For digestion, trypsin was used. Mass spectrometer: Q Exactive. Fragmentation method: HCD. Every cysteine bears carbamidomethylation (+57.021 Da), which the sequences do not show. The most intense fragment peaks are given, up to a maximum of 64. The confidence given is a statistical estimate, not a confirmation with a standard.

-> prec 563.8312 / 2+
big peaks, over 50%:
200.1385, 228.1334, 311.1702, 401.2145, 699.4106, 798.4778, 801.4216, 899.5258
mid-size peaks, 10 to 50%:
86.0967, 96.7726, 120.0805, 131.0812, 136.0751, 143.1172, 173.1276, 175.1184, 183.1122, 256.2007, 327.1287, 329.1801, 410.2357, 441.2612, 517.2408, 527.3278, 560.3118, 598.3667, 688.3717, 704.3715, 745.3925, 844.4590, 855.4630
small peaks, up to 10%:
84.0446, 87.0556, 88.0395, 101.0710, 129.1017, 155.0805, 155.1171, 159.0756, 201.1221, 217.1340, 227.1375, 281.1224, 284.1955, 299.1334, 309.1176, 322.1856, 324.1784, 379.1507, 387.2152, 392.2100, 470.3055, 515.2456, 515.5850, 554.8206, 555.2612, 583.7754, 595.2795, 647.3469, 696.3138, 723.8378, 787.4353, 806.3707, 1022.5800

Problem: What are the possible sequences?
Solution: NLTVTAGPVVR
Confidence in the match: 99%

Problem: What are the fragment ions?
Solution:
86.0967 → L/I immonium
87.0556 → a1
155.0805 → internal GP
173.1276 → internal TV-CO
175.1184 → y1
183.1122 → internal TV-H2O
200.1385 → a2
201.1221 → internal TV
228.1334 → b2
311.1702 → b3-H2O
329.1801 → b3
410.2357 → b4-H2O
441.2612 → y9-H2O(2+)
470.3055 → y4
527.3278 → y5
554.8206 → p-H2O(2+)
598.3667 → y6
699.4106 → y7
798.4778 → y8
899.5258 → y9

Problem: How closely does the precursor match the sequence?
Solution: The deviation from the calculated m/z of 563.8326 is -2.4 ppm.